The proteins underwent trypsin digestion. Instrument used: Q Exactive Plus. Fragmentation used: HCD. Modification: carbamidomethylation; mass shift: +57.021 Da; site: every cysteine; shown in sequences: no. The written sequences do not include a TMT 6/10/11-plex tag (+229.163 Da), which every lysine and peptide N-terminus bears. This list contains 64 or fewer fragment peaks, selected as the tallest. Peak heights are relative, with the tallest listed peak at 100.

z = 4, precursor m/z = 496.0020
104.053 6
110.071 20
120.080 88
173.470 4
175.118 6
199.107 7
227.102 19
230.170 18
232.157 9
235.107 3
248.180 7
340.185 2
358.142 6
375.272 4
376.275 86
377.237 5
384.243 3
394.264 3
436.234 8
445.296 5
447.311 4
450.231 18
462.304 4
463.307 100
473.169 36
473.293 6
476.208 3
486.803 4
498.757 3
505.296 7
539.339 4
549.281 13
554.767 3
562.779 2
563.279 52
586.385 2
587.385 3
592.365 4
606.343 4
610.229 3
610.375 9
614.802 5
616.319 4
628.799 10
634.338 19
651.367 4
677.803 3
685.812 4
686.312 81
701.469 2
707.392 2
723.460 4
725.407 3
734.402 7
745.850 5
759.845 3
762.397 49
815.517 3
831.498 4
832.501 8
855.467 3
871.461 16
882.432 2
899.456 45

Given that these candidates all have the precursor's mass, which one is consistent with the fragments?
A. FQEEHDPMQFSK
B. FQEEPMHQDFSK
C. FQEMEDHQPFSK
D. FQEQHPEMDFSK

Candidate D.

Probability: 99%
Ion assignments:
imm. M: 104.053
imm. H: 110.071
imm. F: 120.080
PE-CO internal: 199.107
PE internal: 227.102
intact tag: 230.170
y2²⁺: 232.157
FS internal: 235.107
PEM internal: 358.142
y1: 376.275
b1: 377.237
y2-H2O: 445.296
b5²⁺: 450.231
y2: 463.307
PEMD internal: 473.169
b6²⁺: 498.757
b2: 505.296
b7-NH3²⁺: 554.767
b7²⁺: 563.279
y3-H2O: 592.365
a3: 606.343
y3: 610.375
b8²⁺: 628.799
b3: 634.338
b9-NH3²⁺: 677.803
b9²⁺: 686.312
y4-H2O: 707.392
y4: 725.407
a4: 734.402
b10²⁺: 759.845
b4: 762.397
a5: 871.461
b5-NH3: 882.432
b5: 899.456